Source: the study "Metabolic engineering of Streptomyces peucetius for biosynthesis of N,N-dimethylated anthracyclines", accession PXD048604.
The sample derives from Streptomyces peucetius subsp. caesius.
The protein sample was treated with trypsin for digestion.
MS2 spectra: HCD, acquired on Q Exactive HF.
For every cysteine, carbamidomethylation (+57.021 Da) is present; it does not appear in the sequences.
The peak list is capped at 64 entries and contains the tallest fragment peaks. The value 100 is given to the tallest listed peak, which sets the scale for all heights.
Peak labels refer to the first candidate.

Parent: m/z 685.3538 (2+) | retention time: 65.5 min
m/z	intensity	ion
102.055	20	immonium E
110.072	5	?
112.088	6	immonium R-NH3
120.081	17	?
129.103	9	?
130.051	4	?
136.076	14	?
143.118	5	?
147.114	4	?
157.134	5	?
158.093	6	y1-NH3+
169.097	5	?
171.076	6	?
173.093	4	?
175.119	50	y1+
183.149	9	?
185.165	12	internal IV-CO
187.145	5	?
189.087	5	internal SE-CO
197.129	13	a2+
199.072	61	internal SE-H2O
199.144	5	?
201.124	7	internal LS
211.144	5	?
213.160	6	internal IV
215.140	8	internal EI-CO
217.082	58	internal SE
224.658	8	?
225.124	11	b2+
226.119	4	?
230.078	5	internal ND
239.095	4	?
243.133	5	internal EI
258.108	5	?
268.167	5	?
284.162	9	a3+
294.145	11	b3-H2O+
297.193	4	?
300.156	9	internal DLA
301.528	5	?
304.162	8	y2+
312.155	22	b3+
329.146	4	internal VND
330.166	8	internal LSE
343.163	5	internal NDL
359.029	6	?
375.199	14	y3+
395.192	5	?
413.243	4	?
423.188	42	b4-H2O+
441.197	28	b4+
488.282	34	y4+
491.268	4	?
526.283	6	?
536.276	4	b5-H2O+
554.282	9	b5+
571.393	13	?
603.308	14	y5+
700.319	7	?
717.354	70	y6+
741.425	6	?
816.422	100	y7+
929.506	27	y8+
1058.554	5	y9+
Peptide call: (pyro)-QLSEIVNDLAER
Certainty: 99%
Mods: cyclisation to pyroglutamate on the N-terminus
Monoisotopic mass: 1368.6885 Da
Cleavages seen: 10 of 11
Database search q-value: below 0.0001
Protein: DNA-directed RNA polymerase subunit beta' (rpoC, A0ABY6I9X6)
Stretches of unproven order: Q1-L2